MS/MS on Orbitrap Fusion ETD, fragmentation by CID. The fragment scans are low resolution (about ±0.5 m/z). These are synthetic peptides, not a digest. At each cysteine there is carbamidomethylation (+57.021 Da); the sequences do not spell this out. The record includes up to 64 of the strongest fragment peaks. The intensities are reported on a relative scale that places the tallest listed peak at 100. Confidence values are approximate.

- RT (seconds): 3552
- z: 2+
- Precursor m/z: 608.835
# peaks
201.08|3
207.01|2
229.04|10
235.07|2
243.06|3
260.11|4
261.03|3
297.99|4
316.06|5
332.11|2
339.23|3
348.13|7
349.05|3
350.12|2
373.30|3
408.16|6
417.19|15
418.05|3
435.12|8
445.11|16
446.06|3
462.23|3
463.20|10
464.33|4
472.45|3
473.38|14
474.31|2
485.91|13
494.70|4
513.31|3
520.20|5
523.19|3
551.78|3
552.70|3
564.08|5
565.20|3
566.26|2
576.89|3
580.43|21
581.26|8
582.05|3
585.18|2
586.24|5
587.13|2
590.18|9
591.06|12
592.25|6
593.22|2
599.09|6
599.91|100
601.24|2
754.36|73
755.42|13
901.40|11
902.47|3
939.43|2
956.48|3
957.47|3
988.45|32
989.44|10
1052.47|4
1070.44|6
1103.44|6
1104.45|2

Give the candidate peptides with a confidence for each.
LDSFFSFLLK
Probability: 99%
Alternatives: none

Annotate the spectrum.
| m/z | ion |
|---|---|
| 201.08 | a2 |
| 229.04 | b2 |
| 243.06 | y2-NH3 |
| 260.11 | y2 |
| 297.99 | b3-H2O |
| 316.06 | b3 |
| 373.30 | y3 |
| 435.12 | a4 |
| 445.11 | b4-H2O |
| 446.06 | b4-H2O M+1 |
| 463.20 | b4 |
| 464.33 | b4 M+1 |
| 485.91 | y8-H2O^2+ |
| 494.70 | y8^2+ |
| 520.20 | y4 |
| 590.18 | y5-NH3 |
| 599.91 | precursor-H2O^2+ |
| 754.36 | y6 |
| 755.42 | y6 M+1 |
| 901.40 | y7 |
| 902.47 | y7 M+1 |
| 939.43 | b8-H2O |
| 988.45 | y8 |
| 989.44 | y8 M+1 |
| 1052.47 | b9-H2O |
| 1070.44 | b9 |
| 1103.44 | y9 |
| 1104.45 | y9 M+1 |

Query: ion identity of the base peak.
m/z 599.91, ion precursor-H2O^2+, the whole peptide after loss of water.

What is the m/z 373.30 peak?
m/z 373.30, ion y3, the last 3 residues (LLK), charge 1+.